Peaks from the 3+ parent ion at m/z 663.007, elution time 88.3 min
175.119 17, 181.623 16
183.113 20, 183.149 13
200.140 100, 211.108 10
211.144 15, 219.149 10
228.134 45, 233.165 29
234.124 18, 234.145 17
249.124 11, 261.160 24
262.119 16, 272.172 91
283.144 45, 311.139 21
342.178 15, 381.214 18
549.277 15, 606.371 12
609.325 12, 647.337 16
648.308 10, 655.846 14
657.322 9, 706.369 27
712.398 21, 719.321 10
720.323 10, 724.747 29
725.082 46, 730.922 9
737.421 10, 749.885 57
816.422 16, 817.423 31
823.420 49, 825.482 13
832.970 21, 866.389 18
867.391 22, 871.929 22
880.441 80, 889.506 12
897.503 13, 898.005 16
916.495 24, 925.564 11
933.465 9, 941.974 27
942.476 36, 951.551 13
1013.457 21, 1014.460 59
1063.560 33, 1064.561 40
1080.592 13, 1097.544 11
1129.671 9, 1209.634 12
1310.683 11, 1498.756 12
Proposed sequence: NLNFSTTEETLKEVFSK
Match probability: 99%
Intensity explained: 41% | From protein: Probable RNA-binding protein 19 (Rbm19, G3GU41) | Protein's organism: Cricetulus griseus | Observed mass: 1985.999 Da
Annotated peaks: 200.14 is a2, 880.44 is y15²⁺, 749.89 is y13²⁺, 823.42 is y14²⁺, 228.13 is b2, 1064.56 is y9-NH3 13C, 1063.56 is y9-NH3, 706.37 is y12²⁺, 871.93 is y15-NH3²⁺, 381.21 is y3, 234.15 is y2, 647.34 is y11-NH3²⁺, 342.18 is b3, 655.85 is y11²⁺, 951.55 is y8, 1080.59 is y9, 1498.76 is y13, 1209.63 is y10, 609.33 is y5, 1310.68 is y11, 737.42 is y6, 211.11 is b2-NH3

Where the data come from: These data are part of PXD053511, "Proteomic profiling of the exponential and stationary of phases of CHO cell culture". The sample was taken from Cricetulus griseus. A non-antibody-producing CHO-K1GS cell line was grown in shake flasks to compare the proteome of exponential and stationary growth phases. Cells were harvested at 96 h (exponential, n = 4 flasks) and at 168 h (stationary, n = 4 flasks) after seeding. Experimental condition: strain: CHO-K1GS (non-antibody producing); material: cell pellet; medium: CD FortiCHO with 4 mM L-glutamine; treatment: cycloheximide before harvest; dose: 100 µg/ml for 5 min; time: 96 h (exponential phase). Peptides were generated by digestion with trypsin. MS/MS on Orbitrap Eclipse, fragmentation by HCD.